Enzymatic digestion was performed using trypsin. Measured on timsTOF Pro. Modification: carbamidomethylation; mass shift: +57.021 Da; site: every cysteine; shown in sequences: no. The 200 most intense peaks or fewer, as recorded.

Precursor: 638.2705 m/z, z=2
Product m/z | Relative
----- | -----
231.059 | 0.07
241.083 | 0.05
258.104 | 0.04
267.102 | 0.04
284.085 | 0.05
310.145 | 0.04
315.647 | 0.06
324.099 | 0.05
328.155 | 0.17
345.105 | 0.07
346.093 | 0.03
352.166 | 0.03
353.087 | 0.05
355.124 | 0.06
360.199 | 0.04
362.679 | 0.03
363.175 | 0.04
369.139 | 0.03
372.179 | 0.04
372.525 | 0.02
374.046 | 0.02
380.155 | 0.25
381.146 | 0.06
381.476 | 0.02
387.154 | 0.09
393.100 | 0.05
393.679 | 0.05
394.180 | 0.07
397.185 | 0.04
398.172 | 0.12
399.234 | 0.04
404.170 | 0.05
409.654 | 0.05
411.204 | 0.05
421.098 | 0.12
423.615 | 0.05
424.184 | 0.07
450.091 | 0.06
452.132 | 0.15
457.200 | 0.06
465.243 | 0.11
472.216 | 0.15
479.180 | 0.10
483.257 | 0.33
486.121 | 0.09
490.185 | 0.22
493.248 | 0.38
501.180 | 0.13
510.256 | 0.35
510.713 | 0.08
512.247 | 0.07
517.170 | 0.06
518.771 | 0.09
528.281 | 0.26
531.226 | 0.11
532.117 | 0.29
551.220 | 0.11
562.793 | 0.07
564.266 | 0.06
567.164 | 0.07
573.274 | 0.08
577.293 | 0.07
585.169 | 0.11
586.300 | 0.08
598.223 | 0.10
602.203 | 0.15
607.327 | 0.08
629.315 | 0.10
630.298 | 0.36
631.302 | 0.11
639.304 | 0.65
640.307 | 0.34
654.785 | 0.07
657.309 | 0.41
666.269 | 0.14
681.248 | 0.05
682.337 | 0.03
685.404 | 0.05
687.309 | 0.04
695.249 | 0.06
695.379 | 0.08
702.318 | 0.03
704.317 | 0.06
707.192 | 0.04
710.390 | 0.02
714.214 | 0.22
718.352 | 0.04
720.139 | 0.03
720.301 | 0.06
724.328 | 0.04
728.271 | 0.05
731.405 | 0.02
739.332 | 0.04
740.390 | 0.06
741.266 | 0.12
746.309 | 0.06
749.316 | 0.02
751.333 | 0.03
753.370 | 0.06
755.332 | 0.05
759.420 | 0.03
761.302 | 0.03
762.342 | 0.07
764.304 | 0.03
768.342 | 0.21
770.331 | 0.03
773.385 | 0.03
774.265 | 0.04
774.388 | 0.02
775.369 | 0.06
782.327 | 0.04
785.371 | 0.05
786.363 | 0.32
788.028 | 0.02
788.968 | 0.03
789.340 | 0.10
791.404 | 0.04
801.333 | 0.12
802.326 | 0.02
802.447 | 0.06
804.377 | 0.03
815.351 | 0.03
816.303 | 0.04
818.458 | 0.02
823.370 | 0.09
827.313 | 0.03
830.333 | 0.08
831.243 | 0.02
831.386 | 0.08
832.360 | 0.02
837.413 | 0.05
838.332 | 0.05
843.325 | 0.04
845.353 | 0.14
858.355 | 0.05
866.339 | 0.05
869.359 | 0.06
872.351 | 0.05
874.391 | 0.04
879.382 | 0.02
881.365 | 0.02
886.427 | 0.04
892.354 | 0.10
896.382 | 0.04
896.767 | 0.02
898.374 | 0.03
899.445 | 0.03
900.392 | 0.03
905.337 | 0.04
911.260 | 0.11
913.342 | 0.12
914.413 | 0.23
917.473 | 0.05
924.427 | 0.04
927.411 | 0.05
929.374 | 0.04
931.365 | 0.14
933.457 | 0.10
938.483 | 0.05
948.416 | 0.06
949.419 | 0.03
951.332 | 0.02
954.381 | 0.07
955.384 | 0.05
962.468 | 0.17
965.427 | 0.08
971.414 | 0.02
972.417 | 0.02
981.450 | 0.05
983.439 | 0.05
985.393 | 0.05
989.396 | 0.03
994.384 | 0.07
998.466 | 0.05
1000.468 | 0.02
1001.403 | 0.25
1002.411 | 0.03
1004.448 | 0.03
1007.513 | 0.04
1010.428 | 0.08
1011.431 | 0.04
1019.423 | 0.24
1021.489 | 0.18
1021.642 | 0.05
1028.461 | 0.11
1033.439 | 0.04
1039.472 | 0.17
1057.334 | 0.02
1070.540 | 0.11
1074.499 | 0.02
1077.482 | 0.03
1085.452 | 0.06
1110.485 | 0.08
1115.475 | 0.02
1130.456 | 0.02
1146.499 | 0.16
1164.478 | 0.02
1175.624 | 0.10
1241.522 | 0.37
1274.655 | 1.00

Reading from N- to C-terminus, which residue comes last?
Aspartate [D].

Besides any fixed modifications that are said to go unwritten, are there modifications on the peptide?
None.

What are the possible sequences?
{"QQASLEEQNND": "99%"}

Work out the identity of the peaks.
y2-NH3+ 231.059 | b3-H2O+ 310.145 | b3+ 328.155 | y3-NH3+ 345.105 | b4-H2O+ 397.185 | b4-NH3+ 398.172 | y4+ 490.185 | b5-H2O+ 510.256 | b5+ 528.281 | y5-NH3+ 602.203 | b6+ 657.309 | b7-H2O+ 768.342 | b7+ 786.363 | b8+ 914.413 | y8-NH3+ 931.365 | a9+ 1000.468 | y9-H2O+ 1001.403 | y9-H2O+ isotope 1002.411 | b9-H2O+ 1010.428 | b9-H2O+ isotope 1011.431 | y9+ 1019.423 | b9+ 1028.461 | y10-NH3+ 1130.456

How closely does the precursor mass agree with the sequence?
The m/z should be 638.2760 in theory, so the error is -8.6 ppm.

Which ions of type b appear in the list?
b3, b5, b6, b7, b8 and b9.

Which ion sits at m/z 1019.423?
The signal at m/z 1019.423 is annotated y9+: the last 9 residues (ASLEEQNND), charge 1+.